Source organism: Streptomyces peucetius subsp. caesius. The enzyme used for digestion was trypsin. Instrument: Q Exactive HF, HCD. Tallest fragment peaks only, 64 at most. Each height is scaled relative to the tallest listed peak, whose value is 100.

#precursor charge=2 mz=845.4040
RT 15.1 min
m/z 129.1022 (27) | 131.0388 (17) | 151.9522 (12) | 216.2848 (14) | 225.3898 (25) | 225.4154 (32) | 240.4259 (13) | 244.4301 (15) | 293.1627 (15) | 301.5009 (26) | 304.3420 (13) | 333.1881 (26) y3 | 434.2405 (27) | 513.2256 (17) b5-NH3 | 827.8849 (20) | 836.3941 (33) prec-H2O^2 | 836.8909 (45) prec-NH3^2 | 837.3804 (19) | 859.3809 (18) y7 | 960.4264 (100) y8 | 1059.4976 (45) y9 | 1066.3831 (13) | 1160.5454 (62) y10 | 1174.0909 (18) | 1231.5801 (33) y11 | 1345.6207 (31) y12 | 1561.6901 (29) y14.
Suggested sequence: KSENATVTQC(cam)HTGTR (very strong, 99%)
Modifications: carbamidomethylation on C10
Calculated mass: 1688.7900 Da
Precursor mass error: +2.0 ppm
Matched intensity: 59%
Bonds covered: 8 of 14
From protein: Bifunctional protein FolD (folD, A0ABY6IAA0)
Species: Streptomyces peucetius
Stretches of unproven order: S2-E3, Q9-T12, G13-R15